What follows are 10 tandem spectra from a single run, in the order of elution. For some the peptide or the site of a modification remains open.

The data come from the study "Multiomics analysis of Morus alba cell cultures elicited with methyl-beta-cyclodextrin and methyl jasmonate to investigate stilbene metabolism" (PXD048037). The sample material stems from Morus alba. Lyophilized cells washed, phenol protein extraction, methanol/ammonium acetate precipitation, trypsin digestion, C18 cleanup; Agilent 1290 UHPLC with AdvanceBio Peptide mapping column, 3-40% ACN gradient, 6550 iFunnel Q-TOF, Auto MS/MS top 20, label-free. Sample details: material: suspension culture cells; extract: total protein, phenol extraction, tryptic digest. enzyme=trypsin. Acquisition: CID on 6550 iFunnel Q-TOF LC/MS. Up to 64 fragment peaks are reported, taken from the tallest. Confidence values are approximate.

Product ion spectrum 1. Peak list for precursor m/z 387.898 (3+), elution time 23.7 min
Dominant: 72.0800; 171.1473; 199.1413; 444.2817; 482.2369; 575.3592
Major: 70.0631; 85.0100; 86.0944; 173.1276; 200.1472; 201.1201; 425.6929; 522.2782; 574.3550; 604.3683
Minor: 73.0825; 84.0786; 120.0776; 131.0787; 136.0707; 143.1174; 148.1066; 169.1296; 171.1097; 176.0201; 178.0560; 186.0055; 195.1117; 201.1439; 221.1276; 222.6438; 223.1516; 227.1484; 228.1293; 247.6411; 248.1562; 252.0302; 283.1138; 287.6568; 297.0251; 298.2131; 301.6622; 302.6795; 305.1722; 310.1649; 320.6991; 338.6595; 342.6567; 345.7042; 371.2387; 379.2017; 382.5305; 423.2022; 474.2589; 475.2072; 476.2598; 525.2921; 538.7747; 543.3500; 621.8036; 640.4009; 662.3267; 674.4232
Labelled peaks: 248.1562 -> y2 | 444.2817 -> y4 | 222.6438 -> y4^2+ | 543.3500 -> y5 | 640.4009 -> y6 | 320.6991 -> y6^2+ | 423.2022 -> b3 | 522.2782 -> b4 | 310.1649 -> b5^2+ | 70.0631 -> immonium P | 72.0800 -> immonium V
Candidates:
1. K[Carbamyl]HNVPVPVTK	leaning, 75%

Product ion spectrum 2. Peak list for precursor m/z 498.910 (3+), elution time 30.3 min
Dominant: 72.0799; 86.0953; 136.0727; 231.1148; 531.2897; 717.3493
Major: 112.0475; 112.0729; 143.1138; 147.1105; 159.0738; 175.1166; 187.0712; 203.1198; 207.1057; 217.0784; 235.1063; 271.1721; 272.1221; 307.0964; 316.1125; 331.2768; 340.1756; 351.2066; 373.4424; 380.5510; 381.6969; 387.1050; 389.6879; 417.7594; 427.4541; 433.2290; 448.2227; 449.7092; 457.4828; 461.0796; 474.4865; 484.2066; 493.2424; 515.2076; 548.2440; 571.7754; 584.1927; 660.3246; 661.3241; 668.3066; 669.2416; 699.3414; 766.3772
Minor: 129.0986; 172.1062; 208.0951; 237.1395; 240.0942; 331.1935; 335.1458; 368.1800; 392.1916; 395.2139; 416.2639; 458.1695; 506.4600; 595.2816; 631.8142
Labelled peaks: 175.1166 -> y1 | 531.2897 -> y4 | 660.3246 -> y5 | 717.3493 -> y6 | 217.0784 -> b2 | 389.6879 -> b7^2+ | 271.1721 -> y2-17 | 699.3414 -> y6-18 | 493.2424 -> p-17^3+ | 316.1125 -> int GEE | 392.1916 -> int K[Carbamyl]GY | 72.0799 -> immonium V | 86.0953 -> immonium L/I | 136.0727 -> immonium Y
Candidates:
1. SEVK[Carbamyl]GYAGEENIR	doubtful, 35%

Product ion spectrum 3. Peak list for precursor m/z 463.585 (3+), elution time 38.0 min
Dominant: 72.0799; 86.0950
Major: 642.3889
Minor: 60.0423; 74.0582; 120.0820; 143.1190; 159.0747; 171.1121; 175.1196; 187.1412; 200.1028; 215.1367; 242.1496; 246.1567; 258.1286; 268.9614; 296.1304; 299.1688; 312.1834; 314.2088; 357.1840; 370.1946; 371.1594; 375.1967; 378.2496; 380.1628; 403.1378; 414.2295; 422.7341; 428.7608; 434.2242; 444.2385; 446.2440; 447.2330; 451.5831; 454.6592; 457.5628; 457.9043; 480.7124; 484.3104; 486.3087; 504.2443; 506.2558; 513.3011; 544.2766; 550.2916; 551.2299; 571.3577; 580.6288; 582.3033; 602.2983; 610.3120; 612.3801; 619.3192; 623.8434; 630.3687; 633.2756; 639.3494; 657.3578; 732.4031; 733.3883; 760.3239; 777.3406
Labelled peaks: 175.1196 -> y1 | 246.1567 -> y2 | 619.3192 -> y5 | 732.4031 -> y6 | 171.1121 -> b2 | 242.1496 -> b3 | 544.2766 -> b6 | 657.3578 -> b7 | 602.2983 -> y5-17 | 639.3494 -> b7-18 | 143.1190 -> a2 | 314.2088 -> int SLL | 72.0799 -> immonium V | 86.0950 -> immonium L/I
Candidates:
1. VAATNSLLSK[Carbamyl]DAR	fairly confident, 90%
Calculated mass: 1387.7419 Da; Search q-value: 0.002; From protein: acetyl-CoA C-acyltransferase (L484_017921, W9RJR4)

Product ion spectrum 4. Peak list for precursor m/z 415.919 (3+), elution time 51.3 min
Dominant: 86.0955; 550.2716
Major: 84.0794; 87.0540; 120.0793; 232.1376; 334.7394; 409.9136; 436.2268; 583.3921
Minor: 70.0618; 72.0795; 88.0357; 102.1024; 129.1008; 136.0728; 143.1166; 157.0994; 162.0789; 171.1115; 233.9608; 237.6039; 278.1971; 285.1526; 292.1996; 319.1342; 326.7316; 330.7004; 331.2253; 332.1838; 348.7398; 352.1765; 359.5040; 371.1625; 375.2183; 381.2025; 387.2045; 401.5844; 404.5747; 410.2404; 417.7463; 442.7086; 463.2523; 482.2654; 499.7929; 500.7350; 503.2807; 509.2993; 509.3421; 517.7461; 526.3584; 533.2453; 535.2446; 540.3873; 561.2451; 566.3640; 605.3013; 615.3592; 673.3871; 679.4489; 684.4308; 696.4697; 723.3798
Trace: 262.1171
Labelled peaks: 232.1376 -> y2 | 436.2268 -> y4 | 550.2716 -> y5 | 332.1838 -> y6^2+ | 583.3921 -> b5 | 292.1996 -> b5^2+ | 696.4697 -> b6 | 348.7398 -> b6^2+ | 533.2453 -> y5-17 | 352.1765 -> y7-17^2+ | 509.3421 -> b4-17 | 566.3640 -> b5-17 | 679.4489 -> b6-17 | 409.9136 -> p-18^3+ | 410.2404 -> p-17^3+ | 143.1166 -> int IG-28 | 171.1115 -> int IG | 262.1171 -> int GFG | 285.1526 -> int GIN | 84.0794 -> immonium K-17 | 86.0955 -> immonium L/I | 87.0540 -> immonium N | 120.0793 -> immonium F
Candidates:
1. KIK[Carbamyl]IGINGFGR	doubtful, 20%
2. K[Carbamyl]IKIGINGFGR	doubtful, 20%
The fragments leave the site open.

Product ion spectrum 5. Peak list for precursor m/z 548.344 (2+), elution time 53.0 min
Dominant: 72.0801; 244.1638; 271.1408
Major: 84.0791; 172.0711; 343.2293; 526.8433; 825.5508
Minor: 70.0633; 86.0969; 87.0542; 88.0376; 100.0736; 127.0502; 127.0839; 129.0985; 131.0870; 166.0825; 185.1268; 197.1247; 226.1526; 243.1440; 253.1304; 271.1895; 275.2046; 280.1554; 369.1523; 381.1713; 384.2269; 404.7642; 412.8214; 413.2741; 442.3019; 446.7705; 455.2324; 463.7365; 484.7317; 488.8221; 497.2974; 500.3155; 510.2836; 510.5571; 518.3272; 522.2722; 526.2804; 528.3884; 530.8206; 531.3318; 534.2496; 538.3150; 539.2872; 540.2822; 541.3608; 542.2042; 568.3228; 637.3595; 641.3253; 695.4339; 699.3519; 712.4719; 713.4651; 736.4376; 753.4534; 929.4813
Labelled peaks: 244.1638 -> y2 | 343.2293 -> y3 | 442.3019 -> y4 | 541.3608 -> y5 | 271.1895 -> y5^2+ | 712.4719 -> y6 | 825.5508 -> y7 | 413.2741 -> y7^2+ | 172.0711 -> b2 | 271.1408 -> b3 | 384.2269 -> b4 | 753.4534 -> b7 | 226.1526 -> y2-18 | 695.4339 -> y6-17 | 404.7642 -> y7-17^2+ | 253.1304 -> b3-18 | 637.3595 -> b6-17 | 736.4376 -> b7-17 | 87.0542 -> a1 | 243.1440 -> a3 | 70.0633 -> immonium P | 72.0801 -> immonium V | 84.0791 -> immonium K-17 | 86.0969 -> immonium L/I
Candidates:
1. NGVLK[Carbamyl]VVVPK	fairly confident, 90%
Calculated mass: 1094.6812 Da; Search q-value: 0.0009; From protein: SHSP domain-containing protein (L484_001270, W9T1J8)

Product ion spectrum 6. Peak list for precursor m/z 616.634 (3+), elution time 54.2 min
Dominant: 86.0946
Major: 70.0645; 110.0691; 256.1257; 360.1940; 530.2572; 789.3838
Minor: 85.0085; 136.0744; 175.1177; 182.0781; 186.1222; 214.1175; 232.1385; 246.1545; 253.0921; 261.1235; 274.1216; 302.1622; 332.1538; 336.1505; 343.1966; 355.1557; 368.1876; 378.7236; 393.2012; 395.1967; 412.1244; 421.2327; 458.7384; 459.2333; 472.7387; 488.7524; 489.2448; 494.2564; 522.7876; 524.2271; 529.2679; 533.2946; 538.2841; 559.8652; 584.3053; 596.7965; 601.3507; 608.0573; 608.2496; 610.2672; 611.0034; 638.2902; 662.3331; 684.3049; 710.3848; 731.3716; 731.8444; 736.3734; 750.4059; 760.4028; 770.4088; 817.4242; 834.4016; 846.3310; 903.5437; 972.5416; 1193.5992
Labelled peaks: 175.1177 -> y1 | 529.2679 -> y5 | 789.3838 -> y7 | 395.1967 -> y7^2+ | 731.3716 -> y13^2+ | 256.1257 -> b3 | 524.2271 -> b5 | 736.3734 -> b7 | 472.7387 -> b9^2+ | 530.2572 -> b10^2+ | 355.1557 -> int APAD | 70.0645 -> immonium P | 86.0946 -> immonium L/I | 110.0691 -> immonium H | 136.0744 -> immonium Y
Candidates:
1. [Formyl]-GLGMHVIAHDPYAPADR	fairly confident, 85%
Calculated mass: 1846.8785 Da; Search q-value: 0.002; From protein: D-3-phosphoglycerate dehydrogenase (L484_027470, W9RY65)

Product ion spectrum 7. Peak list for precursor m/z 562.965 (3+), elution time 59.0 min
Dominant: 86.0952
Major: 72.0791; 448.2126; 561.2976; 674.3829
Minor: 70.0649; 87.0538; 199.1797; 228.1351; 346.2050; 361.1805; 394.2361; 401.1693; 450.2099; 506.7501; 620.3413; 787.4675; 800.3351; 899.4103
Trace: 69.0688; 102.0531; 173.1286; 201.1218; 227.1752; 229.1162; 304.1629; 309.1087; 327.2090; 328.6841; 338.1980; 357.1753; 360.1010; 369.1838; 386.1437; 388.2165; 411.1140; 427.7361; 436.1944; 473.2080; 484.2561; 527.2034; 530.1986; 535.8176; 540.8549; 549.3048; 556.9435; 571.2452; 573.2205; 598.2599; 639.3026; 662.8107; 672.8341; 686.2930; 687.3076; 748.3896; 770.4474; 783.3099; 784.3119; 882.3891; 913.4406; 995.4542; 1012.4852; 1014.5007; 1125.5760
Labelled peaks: nothing assigned
Candidates: unassigned

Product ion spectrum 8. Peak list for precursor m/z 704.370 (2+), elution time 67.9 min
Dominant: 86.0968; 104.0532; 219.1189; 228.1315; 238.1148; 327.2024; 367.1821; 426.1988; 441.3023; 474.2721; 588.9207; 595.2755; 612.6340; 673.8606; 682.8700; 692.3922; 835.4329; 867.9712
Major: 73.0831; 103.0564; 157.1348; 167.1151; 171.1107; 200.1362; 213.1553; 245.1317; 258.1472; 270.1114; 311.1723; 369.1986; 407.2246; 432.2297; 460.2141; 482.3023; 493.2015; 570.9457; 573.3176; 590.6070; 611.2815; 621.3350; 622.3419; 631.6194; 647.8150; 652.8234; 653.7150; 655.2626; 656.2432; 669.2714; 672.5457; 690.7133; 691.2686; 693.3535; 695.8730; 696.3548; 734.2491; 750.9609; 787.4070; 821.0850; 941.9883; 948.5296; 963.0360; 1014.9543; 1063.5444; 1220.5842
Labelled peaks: 474.2721 -> y3 | 621.3350 -> y4 | 835.4329 -> y6 | 948.5296 -> y7 | 647.8150 -> y11^2+ | 171.1107 -> b2 | 258.1472 -> b3 | 460.2141 -> b5 | 573.3176 -> b6 | 787.4070 -> b8 | 1220.5842 -> y10-17 | 311.1723 -> b4-18 | 695.8730 -> p-17^2+ | 86.0968 -> immonium L/I | 104.0532 -> immonium M
Candidates:
1. IGSAMLDVFK[Carbamyl]QR	fairly confident, 90%
Calculated mass: 1406.7340 Da; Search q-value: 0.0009; From protein: Succinyl-CoA ligase [ADP-forming] subunit alpha-1 (L484_007390, W9QCQ9)

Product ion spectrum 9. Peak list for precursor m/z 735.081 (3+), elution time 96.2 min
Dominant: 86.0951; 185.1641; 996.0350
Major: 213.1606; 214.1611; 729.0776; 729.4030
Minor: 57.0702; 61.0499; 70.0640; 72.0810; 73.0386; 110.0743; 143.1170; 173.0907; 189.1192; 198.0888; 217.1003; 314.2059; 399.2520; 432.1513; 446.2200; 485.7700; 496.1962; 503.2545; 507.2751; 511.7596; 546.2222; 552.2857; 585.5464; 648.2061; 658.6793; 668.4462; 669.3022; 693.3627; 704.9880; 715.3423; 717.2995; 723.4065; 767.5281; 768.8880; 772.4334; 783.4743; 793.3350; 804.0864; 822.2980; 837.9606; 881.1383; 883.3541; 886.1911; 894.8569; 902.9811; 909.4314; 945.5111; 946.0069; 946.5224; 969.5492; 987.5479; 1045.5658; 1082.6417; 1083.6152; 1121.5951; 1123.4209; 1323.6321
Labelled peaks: 668.4462 -> y6 | 783.4743 -> y7 | 969.5492 -> y8 | 1082.6417 -> y9 | 837.9606 -> y14^2+ | 945.5111 -> y17^2+ | 996.0350 -> y18^2+ | 1045.5658 -> y19^2+ | 213.1606 -> b2 | 314.2059 -> b3 | 909.4314 -> b9 | 511.7596 -> b10^2+ | 1121.5951 -> b11 | 902.9811 -> b16^2+ | 446.2200 -> b9-18^2+ | 503.2545 -> b10-17^2+ | 552.2857 -> b11-18^2+ | 185.1641 -> a2 | 729.0776 -> p-18^3+ | 729.4030 -> p-17^3+ | 70.0640 -> immonium P | 72.0810 -> immonium V | 86.0951 -> immonium L/I | 946.0069 -> y17^2+ iso1
Candidates:
1. LVTGGTENHLVLWDLRPLGL	confident, 99%
Calculated mass: 2202.2161 Da; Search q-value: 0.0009; From protein: Serine hydroxymethyltransferase (L484_026837, W9RUJ2); Peptide ends: one end was not made by the enzyme

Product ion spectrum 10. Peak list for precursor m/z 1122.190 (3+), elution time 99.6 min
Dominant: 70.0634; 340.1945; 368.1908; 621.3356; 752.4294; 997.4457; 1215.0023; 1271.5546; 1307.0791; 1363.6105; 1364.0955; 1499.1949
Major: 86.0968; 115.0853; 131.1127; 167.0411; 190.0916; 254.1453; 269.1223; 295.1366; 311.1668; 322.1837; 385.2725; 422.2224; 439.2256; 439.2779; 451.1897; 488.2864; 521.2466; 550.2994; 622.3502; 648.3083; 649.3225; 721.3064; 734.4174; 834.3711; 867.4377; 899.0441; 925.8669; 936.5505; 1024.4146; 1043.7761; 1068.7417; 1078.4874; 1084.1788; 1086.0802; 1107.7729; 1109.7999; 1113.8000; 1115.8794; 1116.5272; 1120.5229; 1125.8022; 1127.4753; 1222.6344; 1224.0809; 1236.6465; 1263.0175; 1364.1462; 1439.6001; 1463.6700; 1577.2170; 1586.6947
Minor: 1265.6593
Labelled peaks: nothing assigned
Candidates: no peptide assigned